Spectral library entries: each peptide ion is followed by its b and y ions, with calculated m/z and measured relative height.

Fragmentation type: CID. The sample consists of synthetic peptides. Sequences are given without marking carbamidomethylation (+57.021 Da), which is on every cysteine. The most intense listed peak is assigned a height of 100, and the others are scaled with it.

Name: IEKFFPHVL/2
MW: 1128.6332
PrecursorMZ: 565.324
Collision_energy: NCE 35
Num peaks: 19
231.170 6 y2
233.145 3 y4++
243.134 15 b2
368.229 10 y3
371.229 7 b3
444.261 50 y7++
450.242 52 b7++
465.282 45 y4
499.777 100 b8++
508.782 21 y8++
518.297 16 b4
612.350 16 y5
665.366 23 b5
759.419 28 y6
762.419 3 b6
887.514 23 y7
899.477 15 b7
998.546 3 b8
1016.556 3 y8

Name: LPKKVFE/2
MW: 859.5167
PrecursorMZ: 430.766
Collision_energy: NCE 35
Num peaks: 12
148.060 4 y1
211.144 5 b2
295.129 6 y2
325.697 13 y5++
339.239 1 b3
357.239 6 b6++
374.224 100 y6++
522.292 5 y4
566.402 5 b5
650.387 18 y5
713.471 7 b6
747.440 20 y6

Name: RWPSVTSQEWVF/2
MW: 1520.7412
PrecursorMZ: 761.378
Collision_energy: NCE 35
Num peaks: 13
265.155 2 y2
343.188 3 b2
527.273 2 b4
536.265 2 b9++
626.341 6 b5
629.304 34 b10++
678.838 100 b11++
727.389 3 b6
896.415 2 y7
942.479 3 b8
1071.522 6 b9
1179.568 3 y10
1257.601 9 b10

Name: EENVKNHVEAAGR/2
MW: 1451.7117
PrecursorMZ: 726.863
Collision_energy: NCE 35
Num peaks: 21
303.178 5 y3
373.135 10 b3
374.215 25 y4
426.204 20 b7++
427.217 5 y8++
472.204 10 b4
491.265 10 y9++
503.257 25 y5
540.799 15 y10++
597.821 65 y11++
602.326 25 y6
662.342 30 y12++
714.342 20 b6
739.385 45 y7
851.401 10 b7
853.427 100 y8
950.469 10 b8
981.522 60 y9
1079.512 20 b9
1080.591 10 y10
1221.586 5 b11

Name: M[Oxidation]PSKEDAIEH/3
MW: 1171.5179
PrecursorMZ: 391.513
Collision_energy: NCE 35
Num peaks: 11
156.077 18 y1
199.605 12 y3++
235.124 6 y4++
245.095 6 b2
285.119 24 y2
352.650 29 b6++
398.203 29 y3
464.722 35 y8++
469.241 29 y4
509.232 6 b9++
513.249 100 y9++

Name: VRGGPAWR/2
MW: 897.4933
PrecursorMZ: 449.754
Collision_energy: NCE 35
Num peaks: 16
175.119 31 y1
185.614 2 b4++
256.177 18 b2
265.148 1 y4++
313.198 2 b3
361.198 5 y2
362.698 7 b7++
370.220 10 b4
400.220 11 y7++
432.235 77 y3
467.272 2 b5
529.288 10 y4
538.310 54 b6
586.310 13 y5
643.331 100 y6
724.389 59 b7

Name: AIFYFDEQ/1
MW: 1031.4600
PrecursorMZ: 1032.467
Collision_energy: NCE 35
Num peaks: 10
332.197 4 b3
391.146 3 y3
495.260 8 b4
538.214 19 y4
642.329 27 b5
701.278 40 y5
757.356 30 b6
848.346 51 y6
886.398 100 b7
961.430 3 y7